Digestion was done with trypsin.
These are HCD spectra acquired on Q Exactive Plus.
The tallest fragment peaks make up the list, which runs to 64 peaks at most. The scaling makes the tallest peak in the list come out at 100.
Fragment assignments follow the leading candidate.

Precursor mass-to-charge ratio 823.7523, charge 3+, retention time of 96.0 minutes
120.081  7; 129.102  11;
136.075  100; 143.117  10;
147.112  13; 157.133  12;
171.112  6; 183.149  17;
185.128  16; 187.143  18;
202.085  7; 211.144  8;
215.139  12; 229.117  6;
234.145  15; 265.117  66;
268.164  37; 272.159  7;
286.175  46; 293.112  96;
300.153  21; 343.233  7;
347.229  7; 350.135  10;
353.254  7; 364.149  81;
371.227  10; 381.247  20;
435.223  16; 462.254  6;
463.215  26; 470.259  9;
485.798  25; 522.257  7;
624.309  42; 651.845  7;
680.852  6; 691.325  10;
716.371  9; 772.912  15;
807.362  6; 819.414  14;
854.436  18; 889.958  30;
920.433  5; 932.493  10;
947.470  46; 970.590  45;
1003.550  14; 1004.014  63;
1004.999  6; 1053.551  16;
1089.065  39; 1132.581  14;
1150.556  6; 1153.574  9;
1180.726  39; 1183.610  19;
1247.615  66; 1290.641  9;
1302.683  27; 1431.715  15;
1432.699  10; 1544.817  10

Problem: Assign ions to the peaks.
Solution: 147.112 -> y1 +K, 234.145 -> y2 +S, 347.229 -> y3 +L, 462.254 -> y4 +D, 819.414 -> y7 +KND, 932.493 -> y8 +I, 1003.550 -> y9 +A, 1132.581 -> y10 +E, 1302.683 -> y12 +GL, 651.845 -> y12^2+, 1431.715 -> y13 +E, 716.371 -> y13^2+, 1544.817 -> y14 +L, 772.912 -> y14^2+, 854.436 -> y15^2+ +Y, 947.470 -> y17^2+ +DA, 1004.014 -> y18^2+ +I, 1053.551 -> y19^2+ +V, 1089.065 -> y20^2+ +A, 1153.574 -> y21^2+ +E, 293.112 -> b2 +YE, 364.149 -> b3 +A, 463.215 -> b4 +V, 691.325 -> b6 +ID, 889.958 -> b16^2+, 129.102 -> y1-18, 265.117 -> a2, 435.223 -> a4, 143.117 -> internal-AV-28, 171.112 -> internal-AV, 229.117 -> internal-ID, 300.153 -> internal-EAV, 350.135 -> internal-DAY, 136.075 -> imm(Y)

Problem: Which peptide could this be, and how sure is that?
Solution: YEAVIDAYLEGLEAIKNDDLSK (confidence 99%)
Apparently also in the isolation window: AITLPGESELIDLM[+15.9949]K, charge 2, m/z 823.44; its peaks: 185.128 -> b2, 286.175 -> b3, 522.257 -> y4, 1150.556 -> y10, 1247.615 -> y11